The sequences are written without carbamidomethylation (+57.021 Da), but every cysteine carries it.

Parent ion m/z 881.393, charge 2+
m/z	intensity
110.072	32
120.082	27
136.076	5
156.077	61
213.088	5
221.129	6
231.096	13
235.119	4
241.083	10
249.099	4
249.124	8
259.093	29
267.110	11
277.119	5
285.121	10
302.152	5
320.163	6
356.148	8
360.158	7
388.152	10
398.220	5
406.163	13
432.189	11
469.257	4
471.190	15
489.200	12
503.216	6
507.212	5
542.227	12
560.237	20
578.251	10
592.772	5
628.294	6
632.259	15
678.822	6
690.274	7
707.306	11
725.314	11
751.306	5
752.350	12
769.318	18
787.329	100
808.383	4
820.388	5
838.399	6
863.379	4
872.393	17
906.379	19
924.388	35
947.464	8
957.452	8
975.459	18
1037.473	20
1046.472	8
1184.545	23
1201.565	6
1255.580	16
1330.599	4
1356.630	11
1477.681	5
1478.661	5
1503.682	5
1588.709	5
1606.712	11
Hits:
1. EEFTAFLHPEEFEH: 99%
Molecular formula: C82H108N18O26
Theoretical neutral mass: 1760.7682 Da
From protein: Reticulocalbin-1 (RCN1, Q15293)
Location: 189-202
Species: Homo sapiens
Residues whose order the peaks leave open: none
Explained peaks: 787.329 -> y6, 156.077 -> y1, 924.388 -> y7, 110.072 -> Imm-H, 259.093 -> b2, 120.082 -> Imm-F, 1184.545 -> y9, 560.237 -> b5-H2O, 1037.473 -> y8, 906.379 -> y7-H2O, 975.459 -> b8, 769.318 -> y6-H2O, 872.393 -> prec-H2O(2+), 1255.580 -> y10, 632.259 -> int. PEEFE, 231.096 -> a2, 406.163 -> b3, 489.200 -> b4-H2O, 752.350 -> y12(2+), 1356.630 -> y11, 1606.712 -> b13, 267.110 -> y2-H2O, 725.314 -> b6, 432.189 -> y3, 707.306 -> b6-H2O, 241.083 -> b2-H2O, 285.121 -> y2, 388.152 -> b3-H2O, 578.251 -> b5, 957.452 -> b8-H2O, 947.464 -> a8, 356.148 -> int. PEE, 249.124 -> int. FT, 690.274 -> y5, 320.163 -> int. FTA, 838.399 -> b7, 678.822 -> y11(2+), 1201.565 -> b10, 628.294 -> y10(2+), 503.216 -> int. PEEF, 221.129 -> int. FT-CO, 1477.681 -> b12, 592.772 -> y9(2+), 1588.709 -> b13-H2O, 398.220 -> int. FLH, 1503.682 -> y12, 277.119 -> int. EF, 302.152 -> int. FTA-H2O, 507.212 -> b4, 820.388 -> b7-H2O, 235.119 -> int. HP, 1330.599 -> b11, 469.257 -> int. AFLH

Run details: The sample was taken from Homo sapiens. Note that fragmentation was by HCD.